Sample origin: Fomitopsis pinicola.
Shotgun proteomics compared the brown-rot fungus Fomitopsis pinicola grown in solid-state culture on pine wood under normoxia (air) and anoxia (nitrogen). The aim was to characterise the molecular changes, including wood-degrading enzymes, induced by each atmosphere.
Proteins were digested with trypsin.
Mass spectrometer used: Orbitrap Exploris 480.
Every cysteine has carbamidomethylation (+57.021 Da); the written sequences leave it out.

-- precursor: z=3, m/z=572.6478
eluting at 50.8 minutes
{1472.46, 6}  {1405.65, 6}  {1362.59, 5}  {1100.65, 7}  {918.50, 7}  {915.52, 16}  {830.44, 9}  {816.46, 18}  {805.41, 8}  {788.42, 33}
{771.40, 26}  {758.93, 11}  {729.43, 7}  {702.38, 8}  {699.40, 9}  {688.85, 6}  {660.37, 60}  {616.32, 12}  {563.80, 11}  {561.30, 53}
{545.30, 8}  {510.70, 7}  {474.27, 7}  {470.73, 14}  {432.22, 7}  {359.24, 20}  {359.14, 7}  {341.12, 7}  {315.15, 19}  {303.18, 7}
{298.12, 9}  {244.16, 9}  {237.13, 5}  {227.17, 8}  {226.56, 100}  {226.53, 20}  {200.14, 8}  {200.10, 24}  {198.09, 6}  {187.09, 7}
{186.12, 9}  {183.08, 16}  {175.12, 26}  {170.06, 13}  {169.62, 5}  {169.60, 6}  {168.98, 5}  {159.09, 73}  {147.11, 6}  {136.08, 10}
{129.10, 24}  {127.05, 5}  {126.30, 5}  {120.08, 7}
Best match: AQLDSTGKVSALLEQR
Certainty: firm
Mass error: +0.1 ppm; Intensity explained: 19%; Bonds covered: 10 of 15; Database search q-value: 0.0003; Precursor neutral mass: 1714.922 Da; Stretches of unproven order: A1-Q2, D4-T6, G7-K8, A11-L12
Interpreted peaks:
{1472.46, 6}[?]  {1405.65, 6}[?]  {1362.59, 5}[?]  {1100.65, 7}[y10]  {918.50, 7}[?]  {915.52, 16}[y8]  {830.44, 9}[?]  {816.46, 18}[y7]  {805.41, 8}[?]  {788.42, 33}[?]
{771.40, 26}[?]  {758.93, 11}[y14 2+]  {729.43, 7}[y6]  {702.38, 8}[y13 2+]  {699.40, 9}[?]  {688.85, 6}[?]  {660.37, 60}[?]  {616.32, 12}[?]  {563.80, 11}[?]  {561.30, 53}[?]
{545.30, 8}[y4]  {510.70, 7}[?]  {474.27, 7}[?]  {470.73, 14}[?]  {432.22, 7}[y3]  {359.24, 20}[?]  {359.14, 7}[?]  {341.12, 7}[?]  {315.15, 19}[?]  {303.18, 7}[y2]
{298.12, 9}[?]  {244.16, 9}[?]  {237.13, 5}[?]  {227.17, 8}[?]  {226.56, 100}[?]  {226.53, 20}[?]  {200.14, 8}[?]  {200.10, 24}[b2]  {198.09, 6}[?]  {187.09, 7}[?]
{186.12, 9}[?]  {183.08, 16}[b2-NH3]  {175.12, 26}[y1]  {170.06, 13}[?]  {169.62, 5}[?]  {169.60, 6}[?]  {168.98, 5}[?]  {159.09, 73}[?]  {147.11, 6}[?]  {136.08, 10}[?]
{129.10, 24}[?]  {127.05, 5}[?]  {126.30, 5}[?]  {120.08, 7}[?]